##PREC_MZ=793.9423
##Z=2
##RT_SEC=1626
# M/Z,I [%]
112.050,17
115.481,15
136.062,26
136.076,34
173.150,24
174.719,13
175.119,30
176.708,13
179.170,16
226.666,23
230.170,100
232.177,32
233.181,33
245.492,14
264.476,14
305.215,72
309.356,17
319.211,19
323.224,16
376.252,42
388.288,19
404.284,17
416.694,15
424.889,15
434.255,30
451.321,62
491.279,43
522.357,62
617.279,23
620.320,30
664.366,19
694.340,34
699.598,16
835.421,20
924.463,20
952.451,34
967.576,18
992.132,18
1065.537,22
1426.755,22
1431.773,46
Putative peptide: [TMTpro]-ADESTGSIAK[TMTpro]
Posterior probability: 0.99
Other possibilities: nothing close
Elemental formula: C55[13C]14H117N13[15N]4O24
Theoretical neutral mass: 1585.8808 Da
Measured neutral mass: 1585.870 Da
Cleavage: one end was not made by the enzyme
Residues the ladder does not order: S4-S7
Matched peaks: y1+ (451.321), y2+ (522.357), y7+ (967.576), b1+ (376.252), b2+ (491.279), b3+ (620.320), b7+ (952.451), b8+ (1065.537), a7+ (924.463), intact tag (305.215)

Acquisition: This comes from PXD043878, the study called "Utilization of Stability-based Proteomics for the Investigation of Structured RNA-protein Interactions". Origin (species): Homo sapiens. Experimental condition: strain: LNCaP; material: nuclear lysate. The protein sample was treated with trypsin for digestion. MS/MS on Orbitrap Exploris 480, fragmentation by HCD.